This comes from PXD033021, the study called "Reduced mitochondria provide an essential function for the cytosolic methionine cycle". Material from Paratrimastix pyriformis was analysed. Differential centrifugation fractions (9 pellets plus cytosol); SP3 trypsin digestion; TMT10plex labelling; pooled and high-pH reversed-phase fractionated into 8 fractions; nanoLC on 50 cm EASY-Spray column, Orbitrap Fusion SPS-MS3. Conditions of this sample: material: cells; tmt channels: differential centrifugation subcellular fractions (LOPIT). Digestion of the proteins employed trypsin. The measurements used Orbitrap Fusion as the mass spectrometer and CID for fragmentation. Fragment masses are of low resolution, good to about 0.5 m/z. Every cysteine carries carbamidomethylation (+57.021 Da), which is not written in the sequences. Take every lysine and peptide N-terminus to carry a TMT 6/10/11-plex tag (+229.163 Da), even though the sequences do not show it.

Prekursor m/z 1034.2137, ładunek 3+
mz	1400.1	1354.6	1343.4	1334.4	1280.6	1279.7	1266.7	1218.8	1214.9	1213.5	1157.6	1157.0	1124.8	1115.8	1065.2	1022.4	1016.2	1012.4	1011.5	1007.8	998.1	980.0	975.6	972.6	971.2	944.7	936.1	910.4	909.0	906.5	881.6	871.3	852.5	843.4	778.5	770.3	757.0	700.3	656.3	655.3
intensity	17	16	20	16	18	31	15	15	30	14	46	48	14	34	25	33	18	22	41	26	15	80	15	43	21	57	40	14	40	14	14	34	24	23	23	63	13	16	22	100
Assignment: YQWAQQSGTPVDLLAALGTTDPAALQR 90%
PTMs: only the fixed ones
Chemical formula: C135[13C]4H219N36[15N]O43
Theoretical neutral mass: 3099.6192 Da
Precursor mass error: +0.0 ppm
Intensity explained: 63%
Backbone bonds with an ion: 14 of 26
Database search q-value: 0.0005
Source protein: REJ domain (PAPYR_7298, A0ABQ8UDE2)
Position in protein: 4738-4764
Precursor neutral mass: 3099.619 Da
Stretches of unproven order: Q2-A4, Q6-T9, P10-L13, L17-G18, P22-A24, Q26-R27
Labelled peaks:
| m/z | ion |
|---|---|
| 655.3 | y6 |
| 770.3 | y7 |
| 871.3 | y8 |
| 972.6 | y9 |
| 1213.5 | y12 |
| 1354.6 | y26++ |
| 778.5 | b4 |
| 906.5 | b5 |
| 1279.7 | b9 |
| 852.5 | b13++ |
| 909.0 | b14++ |
| 944.7 | b15++ |
| 980.0 | b16++ |
| 1065.2 | b18++ |
| 1115.8 | b19++ |
| 1343.4 | b24++ |
| 1400.1 | b25++ |
| 843.4 | b13-H2O++ |
| 971.2 | b16-H2O++ |
| 1334.4 | b24-H2O++ |
| 656.3 | y6 iso1 |
| 1280.6 | b9 iso1 |